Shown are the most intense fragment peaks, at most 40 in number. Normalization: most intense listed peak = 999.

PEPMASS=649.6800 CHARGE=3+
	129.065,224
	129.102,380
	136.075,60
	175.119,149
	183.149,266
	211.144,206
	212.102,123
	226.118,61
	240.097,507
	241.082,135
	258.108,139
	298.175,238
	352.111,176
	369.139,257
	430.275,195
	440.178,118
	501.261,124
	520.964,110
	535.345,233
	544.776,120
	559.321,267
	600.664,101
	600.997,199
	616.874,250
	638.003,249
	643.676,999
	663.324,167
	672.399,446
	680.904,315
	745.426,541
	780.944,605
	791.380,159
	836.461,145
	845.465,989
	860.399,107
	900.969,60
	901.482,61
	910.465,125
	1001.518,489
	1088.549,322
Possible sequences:
#1 EQEAEQYRLKLEAIAR (very high)
Modifications: none
Elemental formula: C84H139N25O28
Theoretical neutral mass: 1946.0221 Da
Precursor mass error: -2.0 ppm
Explained intensity: 63%
Cleavages seen: 10 of 15
From protein: GA-binding protein subunit beta-2 (GABPB2, Q8TAK5)
Protein positions: 379-394
Neutral mass: 1946.018 Da
Order not fixed by the main ion series: E1-Q2, R8-K10, A13-A15
Annotated peaks: {"175.119": "y1 +R", "430.275": "y4 +AIA", "559.321": "y5 +E", "672.399": "y6 +L", "535.345": "y9²⁺ +RLK", "616.874": "y10²⁺ +Y", "680.904": "y11²⁺ +Q", "745.426": "y12²⁺ +E", "780.944": "y13²⁺ +A", "520.964": "y13³⁺", "845.465": "y14²⁺ +E", "258.108": "b2 +EQ", "836.461": "y14-H2O²⁺", "900.969": "y15-NH3²⁺", "240.097": "b2-H2O", "241.082": "b2-NH3", "369.139": "b3-H2O", "440.178": "b4-H2O", "643.676": "precursor-H2O³⁺", "136.075": "imm(Y)"}

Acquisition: The specimen is from Homo sapiens. Protease: trypsin. For these spectra the fragmentation method was HCD.